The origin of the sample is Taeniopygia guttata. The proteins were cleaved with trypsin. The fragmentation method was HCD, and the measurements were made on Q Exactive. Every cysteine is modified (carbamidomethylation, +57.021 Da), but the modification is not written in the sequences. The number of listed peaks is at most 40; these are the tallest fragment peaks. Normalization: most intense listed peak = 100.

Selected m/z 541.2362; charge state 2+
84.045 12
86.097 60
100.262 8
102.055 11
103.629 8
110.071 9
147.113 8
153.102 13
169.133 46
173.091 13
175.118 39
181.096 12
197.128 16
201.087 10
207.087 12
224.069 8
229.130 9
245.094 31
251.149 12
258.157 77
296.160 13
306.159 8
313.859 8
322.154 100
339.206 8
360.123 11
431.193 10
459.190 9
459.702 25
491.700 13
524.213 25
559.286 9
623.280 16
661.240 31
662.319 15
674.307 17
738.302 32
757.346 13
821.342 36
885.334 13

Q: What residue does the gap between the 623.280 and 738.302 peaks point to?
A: Between the peaks lies a gap of 115.022, matching aspartate (D), for which the residue mass is 115.027.

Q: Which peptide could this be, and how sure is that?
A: VPM[Oxidation]DVSDM[Oxidation]R (0.99)

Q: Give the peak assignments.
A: a2 = 169.133; y1 = 175.118; b2 = 197.128; y2-CH4SO = 258.157; y2 = 322.154; internal PM[Oxidation]D = 360.123; a4 = 431.193; b4 = 459.190; y8-CH4SO 2+ = 459.702; y8 2+ = 491.700; y4 = 524.213; y5 = 623.280; y6-CH4SO = 674.307; y6 = 738.302; y7-CH4SO = 821.342; y7 = 885.334

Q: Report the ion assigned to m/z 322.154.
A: What appears at m/z 322.154 is y2, namely the last 2 residues (MR), charge 1+.